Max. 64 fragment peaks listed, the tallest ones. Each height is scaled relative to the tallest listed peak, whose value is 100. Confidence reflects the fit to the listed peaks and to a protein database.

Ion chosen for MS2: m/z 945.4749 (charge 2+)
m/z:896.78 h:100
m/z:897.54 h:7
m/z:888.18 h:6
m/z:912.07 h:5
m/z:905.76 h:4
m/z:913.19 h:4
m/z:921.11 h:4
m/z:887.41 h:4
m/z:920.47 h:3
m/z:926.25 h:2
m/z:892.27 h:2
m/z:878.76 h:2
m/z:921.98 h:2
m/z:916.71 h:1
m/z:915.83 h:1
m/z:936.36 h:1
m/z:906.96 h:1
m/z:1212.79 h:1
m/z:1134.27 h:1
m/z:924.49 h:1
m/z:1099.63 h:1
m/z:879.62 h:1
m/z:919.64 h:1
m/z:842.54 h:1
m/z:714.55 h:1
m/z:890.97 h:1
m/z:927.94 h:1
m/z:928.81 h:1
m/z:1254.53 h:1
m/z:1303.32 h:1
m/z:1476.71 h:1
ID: LGSRPS(+79.97)IQEQSPLELR, leaning; else LGS(+79.97)RPSIQEQSPLELR, doubtful
Source protein: Xin actin-binding repeat-containing protein 1 (Xirp1, O70373)
Residues: 203-218
Protein's organism: Mus musculus
Neutral mass: 1888.935 Da
Explained peaks for the leading candidate: y(6)+ at 714.55, y(7)+ at 842.54, precursor-H3PO4++ at 896.78

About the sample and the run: Taxon: Mus musculus. Sample details: material: heart; extract: phosphopeptide enrichment (Fe-IMAC); method: LTQ Orbitrap Velos, CID ion trap MS/MS. The peptides come from proteins digested with trypsin. The peptide ions were fragmented by CID. Expect fragment mass errors of up to 0.5 m/z.